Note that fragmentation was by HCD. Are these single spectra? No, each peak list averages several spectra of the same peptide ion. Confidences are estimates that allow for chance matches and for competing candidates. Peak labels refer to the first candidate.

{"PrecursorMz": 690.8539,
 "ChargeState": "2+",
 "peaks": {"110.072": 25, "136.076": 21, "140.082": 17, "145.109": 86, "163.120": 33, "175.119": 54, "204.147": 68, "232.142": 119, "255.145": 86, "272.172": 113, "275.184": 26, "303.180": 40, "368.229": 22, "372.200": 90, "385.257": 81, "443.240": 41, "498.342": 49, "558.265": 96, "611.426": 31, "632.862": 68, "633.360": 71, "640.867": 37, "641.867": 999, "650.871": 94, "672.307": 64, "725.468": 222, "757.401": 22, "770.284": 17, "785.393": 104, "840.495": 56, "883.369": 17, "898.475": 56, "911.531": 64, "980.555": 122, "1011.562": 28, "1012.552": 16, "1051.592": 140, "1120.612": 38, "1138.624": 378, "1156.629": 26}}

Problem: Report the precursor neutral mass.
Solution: 1379.693 Da; that is (m/z − 1.00728) times 2.

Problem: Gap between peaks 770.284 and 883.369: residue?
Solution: The step is 113.085; leucine or isoleucine (L/I) has residue mass 113.084 and matches it.

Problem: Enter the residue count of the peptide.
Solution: 11 amino acid residues.

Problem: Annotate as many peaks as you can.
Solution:
| m/z | ion |
|---|---|
| 175.119 | y1 +R |
| 272.172 | y2 +P |
| 385.257 | y3 +L |
| 498.342 | y4 +I |
| 611.426 | y5 +L |
| 725.468 | y6 +N |
| 840.495 | y7 +D |
| 911.531 | y8 +A |
| 232.142 | b1 +[iTRAQ4plex]-S |
| 303.180 | b2 +A |
| 770.284 | b6 |
| 883.369 | b7 +L |
| 255.145 | y2-NH3 |
| 368.229 | y3-NH3 |
| 980.555 | y9-H3PO4 |
| 1051.592 | y10-H3PO4 |
| 372.200 | b3-H3PO4 |
| 443.240 | b4-H3PO4 |
| 558.265 | b5-H3PO4 |
| 672.307 | b6-H3PO4 |
| 785.393 | b7-H3PO4 |
| 898.475 | b8-H3PO4 |
| 1011.562 | b9-H3PO4 |
| 204.147 | a1 |
| 275.184 | a2 |
| 641.867 | p-H3PO4(2+) |
| 145.109 | tag ion |
| 1012.552 | b9-H3PO4 iso1 |

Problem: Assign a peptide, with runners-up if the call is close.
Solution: [iTRAQ4plex]-SAS[Phospho]ADNLILPR (very high)

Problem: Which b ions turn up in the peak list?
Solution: b1, b2, b6 and b7.

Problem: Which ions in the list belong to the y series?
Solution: y1, y2, y3, y4, y5, y6, y7 and y8.

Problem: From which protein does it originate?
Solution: Cyclin-Y (Ccny, Q8BGU5), residues 324 to 334.

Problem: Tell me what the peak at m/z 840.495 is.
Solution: mz=840.495; ion=y7; description=the last 7 residues (DNLILPR), charge 1+